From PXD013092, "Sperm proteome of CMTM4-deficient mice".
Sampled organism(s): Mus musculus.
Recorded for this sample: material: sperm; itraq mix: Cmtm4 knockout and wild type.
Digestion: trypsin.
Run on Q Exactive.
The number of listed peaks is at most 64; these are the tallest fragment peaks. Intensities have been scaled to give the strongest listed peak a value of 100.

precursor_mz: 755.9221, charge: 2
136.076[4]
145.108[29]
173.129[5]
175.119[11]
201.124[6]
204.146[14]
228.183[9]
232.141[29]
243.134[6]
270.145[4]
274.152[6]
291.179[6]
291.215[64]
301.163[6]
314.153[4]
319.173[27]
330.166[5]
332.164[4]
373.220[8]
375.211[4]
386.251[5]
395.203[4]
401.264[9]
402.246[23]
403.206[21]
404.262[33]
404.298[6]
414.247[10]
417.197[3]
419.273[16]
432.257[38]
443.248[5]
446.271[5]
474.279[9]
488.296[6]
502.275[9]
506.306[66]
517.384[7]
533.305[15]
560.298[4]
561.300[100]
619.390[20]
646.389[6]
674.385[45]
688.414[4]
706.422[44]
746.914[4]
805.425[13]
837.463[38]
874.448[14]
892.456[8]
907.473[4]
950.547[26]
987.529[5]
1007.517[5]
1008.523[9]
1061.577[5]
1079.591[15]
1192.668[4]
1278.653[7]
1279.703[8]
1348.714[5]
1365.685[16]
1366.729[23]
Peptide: (itraq4)-SSLELMSLSQK(itraq4), probability 99%
PTMs: an iTRAQ 4-plex tag on the N-terminus and an iTRAQ 4-plex tag on K11; Molecular formula: C59[13C]6H115N15[15N]2O21S; Theoretical neutral mass: 1509.8316 Da; Bonds covered: 10 of 10; Protein match: Carboxylesterase 5A (Ces5a, Q6AW46); Protein positions: 296-306
Ion assignments:
ion	m/z
intact tag	145.11
int. SL-CO	173.13
int. SL	201.12
a1	204.15
b1	232.14
int. LE	243.13
a2	291.18
y1	291.22
b2-H2O	301.16
int. LMS-H2O	314.15
b2	319.17
int. SLE	330.17
int. LMS	332.16
y2-H2O	401.26
y2-NH3	402.25
a3	404.26
b3-H2O	414.25
y2	419.27
b3	432.26
int. SLEL	443.25
y3-H2O	488.30
y3	506.31
a4	533.31
b4	561.30
y4	619.39
a5	646.39
b5	674.39
y5-H2O	688.41
y5	706.42
p-H2O²⁺	746.91
b6	805.43
y6	837.46
b7-H2O	874.45
b7	892.46
y7	950.55
b8-H2O	987.53
y8-H2O	1061.58
y8	1079.59
y9	1192.67
y10	1279.70